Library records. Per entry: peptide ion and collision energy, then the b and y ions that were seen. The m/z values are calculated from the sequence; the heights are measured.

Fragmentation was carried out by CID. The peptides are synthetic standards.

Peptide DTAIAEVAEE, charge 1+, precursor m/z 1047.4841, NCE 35
> 401.203 2 [b(4)]
> 472.240 4 [b(5)]
> 576.251 3 [y(5)]
> 601.283 12 [b(6)]
> 647.288 6 [y(6)]
> 700.351 56 [b(7)]
> 760.372 3 [y(7)]
> 771.388 55 [b(8)]
> 831.409 3 [y(8)]
> 900.431 100 [b(9)]
> 932.457 2 [y(9)]

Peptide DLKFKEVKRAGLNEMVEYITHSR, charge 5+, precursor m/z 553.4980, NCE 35
> 175.119 5 [y(1)]
> 200.109 5 [y(3)(2+)]
> 229.118 10 [b(2)]
> 250.632 8 [y(4)(2+)]
> 262.151 8 [y(2)]
> 307.174 8 [y(5)(2+)]
> 335.510 3 [y(8)(3+)]
> 357.213 3 [b(3)]
> 379.190 5 [y(9)(3+)]
> 381.213 7 [b(6)(2+)]
> 382.233 2 [b(9)(3+)]
> 388.706 18 [y(6)(2+)]
> 399.210 28 [y(3)]
> 405.912 3 [b(10)(3+)]
> 422.205 3 [y(10)(3+)]
> 424.919 5 [b(11)(3+)]
> 430.747 3 [b(7)(2+)]
> 453.227 20 [y(7)(2+)]
> 460.219 5 [y(11)(3+)]
> 462.614 7 [b(12)(3+)]
> 494.795 10 [b(8)(2+)]
> 497.914 12 [y(12)(3+)]
> 500.258 93 [y(4)]
> 502.762 63 [y(8)(2+)]
> 504.282 18 [b(4)]
> 516.921 8 [y(13)(3+)]
> 540.600 15 [y(14)(3+)]
> 543.642 45 [b(14)(3+)]
> 568.282 17 [y(9)(2+)]
> 572.846 12 [b(9)(2+)]
> 587.322 40 [b(15)(3+)]
> 592.633 23 [y(15)(3+)]
> 608.364 7 [b(10)(2+)]
> 613.342 30 [y(5)]
> 620.345 32 [b(16)(3+)]
> 632.377 18 [b(5)]
> 632.803 15 [y(10)(2+)]
> 635.332 65 [y(16)(3+)]
> 636.875 27 [b(11)(2+)]
> 663.359 100 [b(17)(3+)]
> 668.355 22 [y(17)(3+)]
> 689.825 5 [y(11)(2+)]
> 693.417 13 [b(12)(2+)]
> 711.369 12 [y(18)(3+)]
> 717.714 85 [b(18)(3+)]
> 746.367 5 [y(12)(2+)]
> 750.438 12 [b(13)(2+)]
> 754.067 5 [y(19)(3+)]
> 755.408 10 [b(19)(3+)]
> 761.419 12 [b(6)]
> 774.877 3 [y(13)(2+)]
> 776.405 17 [y(6)]
> 789.091 5 [b(20)(3+)]
> 803.090 5 [y(20)(3+)]
> 810.396 2 [y(14)(2+)]
> 814.960 33 [b(14)(2+)]
> 863.788 3 [b(22)(3+)]
> 880.480 25 [b(15)(2+)]
> 905.448 8 [y(7)]
> 930.014 8 [b(16)(2+)]
> 994.535 27 [b(17)(2+)]
> 1076.067 7 [b(18)(2+)]

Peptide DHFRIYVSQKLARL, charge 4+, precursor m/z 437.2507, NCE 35
> 144.605 1 [y(2)(2+)]
> 186.092 10 [b(4)(3+)]
> 200.811 1 [y(5)(3+)]
> 236.666 13 [y(4)(2+)]
> 253.093 16 [b(2)]
> 278.635 5 [b(4)(2+)]
> 288.203 2 [y(2)]
> 300.713 6 [y(5)(2+)]
> 305.531 1 [y(8)(3+)]
> 311.164 2 [b(7)(3+)]
> 335.177 2 [b(5)(2+)]
> 340.175 1 [b(8)(3+)]
> 359.240 49 [y(3)]
> 359.885 9 [y(9)(3+)]
> 364.742 5 [y(6)(2+)]
> 382.861 2 [b(9)(3+)]
> 397.580 2 [y(10)(3+)]
> 400.162 17 [b(3)]
> 408.259 57 [y(7)(2+)]
> 416.709 10 [b(6)(2+)]
> 425.560 8 [b(10)(3+)]
> 449.614 6 [y(11)(3+)]
> 457.793 14 [y(8)(2+)]
> 463.254 14 [b(11)(3+)]
> 466.243 16 [b(7)(2+)]
> 472.324 56 [y(4)]
> 486.933 3 [b(12)(3+)]
> 498.637 100 [y(12)(3+)]
> 509.759 16 [b(8)(2+)]
> 539.324 14 [y(9)(2+)]
> 544.323 14 [y(13)(3+)]
> 556.263 8 [b(4)]
> 573.788 9 [b(9)(2+)]
> 595.866 7 [y(10)(2+)]
> 600.419 8 [y(5)]
> 637.836 8 [b(10)(2+)]
> 669.347 2 [b(5)]
> 815.510 2 [y(7)]
> 832.410 2 [b(6)]
> 931.478 2 [b(7)]

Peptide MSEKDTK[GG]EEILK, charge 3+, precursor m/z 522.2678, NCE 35
> 219.080 3 [b(2)]
> 260.197 3 [y(2)]
> 373.281 2 [y(3)]
> 437.256 3 [y(6)(2+)]
> 467.719 4 [b(7)(2+)]
> 476.217 1 [b(4)]
> 487.779 13 [y(7)(2+)]
> 502.324 6 [y(4)]
> 545.293 1 [y(8)(2+)]
> 591.244 7 [b(5)]
> 596.761 2 [b(9)(2+)]
> 609.340 9 [y(9)(2+)]
> 631.366 9 [y(5)]
> 653.303 3 [b(10)(2+)]
> 673.862 31 [y(10)(2+)]
> 692.292 2 [b(6)]
> 709.845 7 [b(11)(2+)]
> 717.378 100 [y(11)(2+)]
> 1089.579 1 [y(8)]

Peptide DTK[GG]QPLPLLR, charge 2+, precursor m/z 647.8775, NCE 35
> 288.203 2 [y(2)]
> 401.287 2 [y(3)]
> 418.771 1 [y(7)(2+)]
> 459.220 18 [b(3)]
> 498.340 41 [y(4)]
> 539.840 27 [y(8)(2+)]
> 560.822 1 [b(9)(2+)]
> 587.278 21 [b(4)]
> 590.364 47 [y(9)(2+)]
> 611.424 8 [y(5)]
> 684.331 1 [b(5)]
> 708.477 100 [y(6)]
> 797.415 19 [b(6)]
> 836.535 31 [y(7)]
> 1007.552 2 [b(8)]
> 1120.636 6 [b(9)]